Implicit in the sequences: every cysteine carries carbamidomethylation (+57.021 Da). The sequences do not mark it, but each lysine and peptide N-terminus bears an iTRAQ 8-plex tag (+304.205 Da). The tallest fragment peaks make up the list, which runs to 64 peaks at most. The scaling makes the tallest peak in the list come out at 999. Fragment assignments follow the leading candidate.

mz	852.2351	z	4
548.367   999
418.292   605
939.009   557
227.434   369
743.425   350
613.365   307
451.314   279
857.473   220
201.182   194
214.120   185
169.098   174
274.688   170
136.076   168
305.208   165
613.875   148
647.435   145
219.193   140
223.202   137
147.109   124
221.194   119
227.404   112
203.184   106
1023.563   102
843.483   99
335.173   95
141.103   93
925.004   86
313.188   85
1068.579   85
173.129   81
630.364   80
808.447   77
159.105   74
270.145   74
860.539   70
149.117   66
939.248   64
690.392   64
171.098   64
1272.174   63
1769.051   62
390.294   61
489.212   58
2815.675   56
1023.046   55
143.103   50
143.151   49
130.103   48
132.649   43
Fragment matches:
y1 +K	451.314
y2 +P	548.367
y2²⁺	274.688
y3 +V	647.435
y5 +NV	860.539
b1 +L	418.292
b3 +PD	630.364
b5²⁺ +YK	613.365
b7²⁺ +PY	743.425
b9²⁺ +PM	857.473
b10²⁺ +Y	939.009
b12²⁺ +PA	1023.046
a1	390.294
int PA	169.098
int PAT	270.145
int PYPM	489.212
int PDYK	808.447
imm Y	136.076
tag ion	305.208
Assignment: LPDYKPYPMYPATTSLVNVVPK
P(correct): 99%
Molecular formula: C139[13C]21H253N34[15N]3O41S; Precursor error: -2.1 ppm; Matched intensity: 60%; Observed mass: 3404.911 Da

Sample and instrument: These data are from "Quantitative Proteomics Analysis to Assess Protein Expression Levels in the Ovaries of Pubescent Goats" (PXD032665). The sample material stems from Capra hircus. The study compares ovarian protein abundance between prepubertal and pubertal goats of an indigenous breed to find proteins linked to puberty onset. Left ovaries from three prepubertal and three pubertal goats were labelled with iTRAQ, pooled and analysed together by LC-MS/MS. The sample: strain: Anhui white goat; material: ovary; itraq mix: prepubertal and pubertal ovaries. Proteins were digested with trypsin. The instrument in this experiment was Q Exactive HF.